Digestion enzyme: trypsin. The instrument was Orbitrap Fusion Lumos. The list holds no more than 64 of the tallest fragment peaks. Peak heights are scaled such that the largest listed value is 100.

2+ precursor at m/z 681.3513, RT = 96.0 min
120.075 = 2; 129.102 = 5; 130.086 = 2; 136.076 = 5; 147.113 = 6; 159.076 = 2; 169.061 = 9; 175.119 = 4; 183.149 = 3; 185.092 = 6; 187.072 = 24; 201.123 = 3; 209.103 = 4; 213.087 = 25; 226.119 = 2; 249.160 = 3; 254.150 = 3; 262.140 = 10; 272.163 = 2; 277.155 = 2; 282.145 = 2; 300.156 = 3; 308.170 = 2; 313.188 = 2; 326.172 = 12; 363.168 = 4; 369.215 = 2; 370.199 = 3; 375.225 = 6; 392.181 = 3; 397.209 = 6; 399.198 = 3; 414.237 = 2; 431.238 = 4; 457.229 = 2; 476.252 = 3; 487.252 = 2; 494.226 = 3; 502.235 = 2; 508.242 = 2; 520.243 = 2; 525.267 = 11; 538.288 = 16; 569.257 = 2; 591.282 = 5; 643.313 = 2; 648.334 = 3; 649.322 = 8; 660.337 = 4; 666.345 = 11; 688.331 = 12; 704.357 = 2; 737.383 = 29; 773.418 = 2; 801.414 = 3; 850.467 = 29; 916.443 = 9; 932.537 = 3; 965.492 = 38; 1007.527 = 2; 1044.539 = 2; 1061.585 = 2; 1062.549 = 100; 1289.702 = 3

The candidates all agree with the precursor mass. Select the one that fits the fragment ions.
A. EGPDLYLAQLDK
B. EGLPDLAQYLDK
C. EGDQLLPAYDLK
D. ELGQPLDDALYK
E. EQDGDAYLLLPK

EGLPDLAQYLDK, labeled B.

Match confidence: 0.99
Fragment matches: y1-H2O at 129.102; y1-NH3 at 130.086; imm Y at 136.076; y1 at 147.113; a2 at 159.076; b2-H2O at 169.061; int. PD-CO at 185.092; b2 at 187.072; int. PD at 213.087; int. YL-CO at 249.160; y2 at 262.140; a3 at 272.163; int. YL at 277.155; b3-H2O at 282.145; b3 at 300.156; int. LAQ at 313.188; int. LPD at 326.172; int. AQY at 363.168; a4 at 369.215; y3 at 375.225; int. YLD at 392.181; b4 at 397.209; int. LAQY at 476.252; b5-H2O at 494.226; int. QYLD at 520.243; int. PDLAQ at 525.267; y4 at 538.288; y5-H2O at 648.334; y5-NH3 at 649.322; y5 at 666.345; int. PDLAQY at 688.331; y6 at 737.383; y7 at 850.467; y8 at 965.492; y9-H2O at 1044.539; y9 at 1062.549